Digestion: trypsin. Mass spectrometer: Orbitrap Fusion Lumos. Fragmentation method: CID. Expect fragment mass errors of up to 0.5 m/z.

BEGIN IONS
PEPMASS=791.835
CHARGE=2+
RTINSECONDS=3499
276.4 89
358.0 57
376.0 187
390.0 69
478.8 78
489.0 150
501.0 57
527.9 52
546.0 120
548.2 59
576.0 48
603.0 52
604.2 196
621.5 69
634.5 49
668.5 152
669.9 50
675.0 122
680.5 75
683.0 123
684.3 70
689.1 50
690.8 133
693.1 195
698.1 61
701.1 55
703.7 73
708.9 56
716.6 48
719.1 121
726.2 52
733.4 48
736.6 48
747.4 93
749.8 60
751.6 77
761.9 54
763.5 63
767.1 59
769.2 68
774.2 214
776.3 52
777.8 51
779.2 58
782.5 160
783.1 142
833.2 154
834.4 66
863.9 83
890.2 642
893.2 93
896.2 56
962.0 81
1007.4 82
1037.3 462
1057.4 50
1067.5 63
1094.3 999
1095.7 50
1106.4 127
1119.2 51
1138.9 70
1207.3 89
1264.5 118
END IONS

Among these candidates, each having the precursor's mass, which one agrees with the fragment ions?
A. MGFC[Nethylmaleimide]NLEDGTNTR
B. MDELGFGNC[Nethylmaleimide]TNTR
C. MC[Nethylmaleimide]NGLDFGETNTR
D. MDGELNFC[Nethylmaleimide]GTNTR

Option B: MDELGFGNC[Nethylmaleimide]TNTR. Matched fragment ions of the b and y series: 5 for A, 17 for B, 3 for C and 9 for D.

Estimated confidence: confident, 99%
Fragment assignments: 358.0: b3-H2O; 376.0: b3; 390.0: y3; 489.0: b4; 546.0: b5; 604.2: y10 2+; 693.1: b6; 701.1: y5-H2O; 719.1: y5; 726.2: y12 2+; 782.5: precursor-H2O 2+; 833.2: y6; 834.4: y6 13C; 890.2: y7; 1037.3: y8; 1094.3: y9; 1207.3: y10